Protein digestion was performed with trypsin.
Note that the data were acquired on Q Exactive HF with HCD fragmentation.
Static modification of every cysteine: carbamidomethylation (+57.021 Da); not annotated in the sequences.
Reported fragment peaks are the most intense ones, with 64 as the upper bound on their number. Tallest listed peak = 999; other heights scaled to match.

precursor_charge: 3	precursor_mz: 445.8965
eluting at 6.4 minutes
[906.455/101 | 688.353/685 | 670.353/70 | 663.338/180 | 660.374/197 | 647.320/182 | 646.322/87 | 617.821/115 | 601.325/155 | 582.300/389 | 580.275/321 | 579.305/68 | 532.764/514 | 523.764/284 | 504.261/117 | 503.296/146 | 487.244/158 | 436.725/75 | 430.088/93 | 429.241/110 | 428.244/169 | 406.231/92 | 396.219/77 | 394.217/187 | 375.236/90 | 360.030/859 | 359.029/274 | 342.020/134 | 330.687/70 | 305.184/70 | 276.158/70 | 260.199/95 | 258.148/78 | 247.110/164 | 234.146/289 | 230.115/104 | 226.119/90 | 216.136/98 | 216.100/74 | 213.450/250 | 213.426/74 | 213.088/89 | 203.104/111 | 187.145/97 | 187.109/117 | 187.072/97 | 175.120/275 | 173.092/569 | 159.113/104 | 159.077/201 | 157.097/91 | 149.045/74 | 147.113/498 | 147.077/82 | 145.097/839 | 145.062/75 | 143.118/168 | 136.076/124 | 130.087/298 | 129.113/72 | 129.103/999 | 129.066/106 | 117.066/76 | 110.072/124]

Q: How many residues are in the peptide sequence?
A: 13 residues long.

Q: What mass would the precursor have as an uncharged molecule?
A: The m/z less the proton mass (1.00728), all multiplied by 3, is 1334.668 Da.

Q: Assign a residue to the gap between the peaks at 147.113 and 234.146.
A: Gap: 87.033 | Match: serine (S) | Residue mass: 87.032

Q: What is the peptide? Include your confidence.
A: TAVGTDKEQTASK
How sure: 0.99
Other possibilities: none close

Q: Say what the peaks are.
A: {"y1": 147.113, "y2": 234.146, "y3": 305.184, "y4": 406.231, "y6": 663.338, "y7++": 396.219, "y8": 906.455, "y9++": 504.261, "y10++": 532.764, "y11++": 582.300, "y12++": 617.821, "b2": 173.092, "y1-H2O": 129.103, "y1-NH3": 130.087, "y2-H2O": 216.136, "y10-H2O++": 523.764, "a2": 145.097, "internal-VGT": 258.148}

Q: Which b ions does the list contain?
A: b2.

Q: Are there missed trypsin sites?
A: 1 left uncut: after K7.

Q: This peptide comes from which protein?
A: Rho guanine nucleotide exchange factor 5 isoform X1 (arhgef15b, A0A8M3BE83), residues 663 to 675.